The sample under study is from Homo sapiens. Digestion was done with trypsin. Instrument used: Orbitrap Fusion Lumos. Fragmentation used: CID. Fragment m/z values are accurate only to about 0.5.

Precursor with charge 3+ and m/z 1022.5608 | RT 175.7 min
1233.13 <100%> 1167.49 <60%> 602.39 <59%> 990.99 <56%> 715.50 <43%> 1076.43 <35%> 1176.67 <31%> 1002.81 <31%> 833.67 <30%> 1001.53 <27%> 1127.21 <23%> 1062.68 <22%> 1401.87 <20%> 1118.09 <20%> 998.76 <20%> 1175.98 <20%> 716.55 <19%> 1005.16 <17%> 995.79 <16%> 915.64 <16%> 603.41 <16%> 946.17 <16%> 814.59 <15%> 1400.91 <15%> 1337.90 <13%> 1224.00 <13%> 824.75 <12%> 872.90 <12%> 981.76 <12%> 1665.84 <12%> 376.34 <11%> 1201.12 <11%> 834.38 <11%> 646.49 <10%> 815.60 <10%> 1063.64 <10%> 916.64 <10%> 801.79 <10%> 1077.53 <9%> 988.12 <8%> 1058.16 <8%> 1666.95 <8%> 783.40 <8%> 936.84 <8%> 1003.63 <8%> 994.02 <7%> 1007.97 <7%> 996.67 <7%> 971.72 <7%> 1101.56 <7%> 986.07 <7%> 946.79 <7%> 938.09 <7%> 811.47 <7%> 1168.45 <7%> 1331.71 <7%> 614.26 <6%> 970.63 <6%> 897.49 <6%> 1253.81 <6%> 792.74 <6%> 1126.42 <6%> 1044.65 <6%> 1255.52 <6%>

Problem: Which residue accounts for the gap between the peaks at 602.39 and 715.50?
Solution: The match is leucine or isoleucine (L/I): gap 113.11, residue mass 113.08.

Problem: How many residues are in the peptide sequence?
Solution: The peptide has 21 residues.

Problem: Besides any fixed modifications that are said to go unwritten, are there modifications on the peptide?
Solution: Yes, record a TMT 6/10/11-plex tag on the N-terminus, a TMT 6/10/11-plex tag on K1, oxidation on M6 and a TMT 6/10/11-plex tag on K21.

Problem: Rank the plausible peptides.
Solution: [+229.1629]-K[+229.1629]IEEAM[+15.9949]DGSETPQLFTVLPEK[+229.1629] (confident, 99%)

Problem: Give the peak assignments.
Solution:
- y1, 376.34
- y3, 602.39
- y4, 715.50
- y5, 814.59
- y6, 915.64
- y7, 1062.68
- y10, 1400.91
- b6, 1176.67
- b7^2, 646.49
- b11, 1665.84
- b11^2, 833.67
- b13^2, 946.17
- b14^2, 1002.81
- b15^2, 1076.43
- b18^2, 1233.13
- y7-18, 1044.65
- b8-17, 1331.71
- b12-18^2, 872.90
- y3 13C, 603.41
- y4 13C, 716.55
- y6 13C, 916.64
- y7 13C, 1063.64
- b11 13C, 1666.95

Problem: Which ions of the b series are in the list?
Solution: b6, b7, b11, b13, b14, b15 and b18.

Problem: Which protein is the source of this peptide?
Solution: Splicing factor 3B subunit 2 (SF3B2, Q13435), residues 770 to 790.